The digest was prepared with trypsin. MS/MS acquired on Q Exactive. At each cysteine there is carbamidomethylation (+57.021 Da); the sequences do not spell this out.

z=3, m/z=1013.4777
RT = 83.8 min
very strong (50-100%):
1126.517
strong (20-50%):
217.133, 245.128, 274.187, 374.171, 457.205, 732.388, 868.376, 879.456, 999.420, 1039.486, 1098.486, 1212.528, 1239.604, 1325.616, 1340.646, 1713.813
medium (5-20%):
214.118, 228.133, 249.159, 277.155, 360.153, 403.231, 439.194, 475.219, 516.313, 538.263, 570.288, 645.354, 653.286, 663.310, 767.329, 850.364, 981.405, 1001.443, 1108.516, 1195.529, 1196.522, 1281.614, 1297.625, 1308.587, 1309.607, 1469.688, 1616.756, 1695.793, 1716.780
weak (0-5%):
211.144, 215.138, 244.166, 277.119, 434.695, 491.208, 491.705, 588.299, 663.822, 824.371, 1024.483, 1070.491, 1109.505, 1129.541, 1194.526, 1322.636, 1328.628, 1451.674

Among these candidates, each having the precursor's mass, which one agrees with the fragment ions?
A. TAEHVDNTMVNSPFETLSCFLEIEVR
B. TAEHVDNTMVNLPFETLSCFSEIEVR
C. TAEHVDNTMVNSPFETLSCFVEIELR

Choose B, TAEHVDNTMVNLPFETLSCFSEIEVR. Matched b and y ions per candidate: 13 for A, 24 for B and 9 for C.

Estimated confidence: very strong
Peak identities: 274.187 (y2); 403.231 (y3); 516.313 (y4); 645.354 (y5); 732.388 (y6); 879.456 (y7); 1039.486 (y8); 1126.517 (y9); 1239.604 (y10); 1340.646 (y11); 1469.688 (y12); 1616.756 (y13); 1713.813 (y14); 439.194 (b4); 538.263 (b5); 653.286 (b6); 767.329 (b7); 868.376 (b8); 434.695 (b8^2+); 999.420 (b9); 1098.486 (b10); 1212.528 (b11); 1325.616 (b12); 663.310 (b12^2+); 1108.516 (y9-H2O); 1322.636 (y11-H2O); 1451.674 (y12-H2O); 1695.793 (y14-H2O); 850.364 (b8-H2O); 981.405 (b9-H2O); 491.208 (b9-H2O^2+); 491.705 (b9-NH3^2+); 1194.526 (b11-H2O); 1308.587 (b12-NH3); 1309.607 (b23-H2O^2+); 1070.491 (a10); 1297.625 (a12); 211.144 (internal LP); 214.118 (internal VN); 215.138 (internal TL); 217.133 (internal PF-CO); 228.133 (internal NL); 245.128 (internal PF); 277.119 (internal FE); 374.171 (internal PFE); 475.219 (internal PFET); 588.299 (internal PFETL)